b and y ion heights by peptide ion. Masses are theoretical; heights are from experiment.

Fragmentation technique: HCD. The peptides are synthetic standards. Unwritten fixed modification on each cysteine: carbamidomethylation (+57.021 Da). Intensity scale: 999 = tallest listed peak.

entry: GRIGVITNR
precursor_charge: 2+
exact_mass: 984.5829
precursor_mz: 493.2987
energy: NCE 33
mass_to_charge: [175.119,214.130,289.162,327.214,349.221,384.235,386.737,390.210,464.788,483.304,503.294,596.388,602.362,659.383,697.436,772.468,811.478]
intensity: [829,320,90,40,30,30,30,210,60,340,430,460,200,999,200,869,360]
annotation: ["y1","b2","y2","b3","b7++","b4","y7++","y3","y8++","b5","y4","b6","y5","y6","b7","y7","b8"]

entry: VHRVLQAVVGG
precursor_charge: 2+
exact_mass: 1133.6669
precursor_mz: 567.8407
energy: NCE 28
mass_to_charge: [133.061,232.129,237.135,331.198,367.227,393.236,402.235,402.746,452.280,501.814,530.325,605.388,733.447,804.484,898.547,903.552,1002.621]
intensity: [40,220,20,10,80,20,10,699,999,420,100,30,50,150,20,350,20]
annotation: ["y2","y3","b2","y4","b6++","b3","y5","b7++","b8++","b9++","b10++","b5","b6","b7","y9","b8","b9"]

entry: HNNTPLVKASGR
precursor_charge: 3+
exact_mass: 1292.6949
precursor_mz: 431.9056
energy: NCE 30
mass_to_charge: [175.119,232.140,234.104,252.109,259.656,282.630,309.190,319.172,366.152,390.210,414.259,464.782,467.200,488.272,518.305,521.804,564.253,578.825,617.373,677.337,730.457,776.405,827.510,928.557]
intensity: [120,10,100,150,160,130,60,180,80,999,200,60,549,10,889,50,10,100,430,390,80,100,230,10]
annotation: ["y1","y2","b4++","b2","y5++","b5++","y6++","y3","b3","y4","y8++","y9++","b4","b9++","y5","y10++","b5","y11++","y6","b6","y7","b7","y8","y9"]

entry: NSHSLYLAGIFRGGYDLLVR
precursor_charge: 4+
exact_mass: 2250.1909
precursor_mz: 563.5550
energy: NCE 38
mass_to_charge: [175.119,274.187,339.141,387.271,426.173,500.355,524.799,539.257,598.333,615.382,654.875,683.385,702.321,718.904,775.446,815.405,835.467,856.978,892.489]
intensity: [380,100,90,160,190,420,40,220,300,60,140,999,410,929,140,90,40,10,220]
annotation: ["y1","y2","b3","y3","b4","y4","y9++","b5","y10++","y5","y11++","y12++","b6","y13++","y14++","b7","y7","y15++","y8"]

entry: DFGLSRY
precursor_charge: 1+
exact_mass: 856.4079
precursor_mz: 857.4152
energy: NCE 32
mass_to_charge: [182.081,263.103,320.124,338.182,425.214,433.208,520.240,538.298,595.320,676.341,742.388]
intensity: [10,110,320,30,20,60,30,10,40,100,999]
annotation: ["y1","b2","b3","y2","y3","b4","b5","y4","y5","b6","y6"]

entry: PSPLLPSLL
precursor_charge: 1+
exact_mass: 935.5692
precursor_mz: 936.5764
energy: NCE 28
mass_to_charge: [185.092,245.186,282.145,332.218,395.229,429.271,508.313,542.355,605.366,692.398,752.492,805.482,839.524]
intensity: [70,30,50,20,669,649,999,170,60,60,310,140,20]
annotation: ["b2","y2","b3","y3","b4","y4","b5","y5","b6","b7","y7","b8","y8"]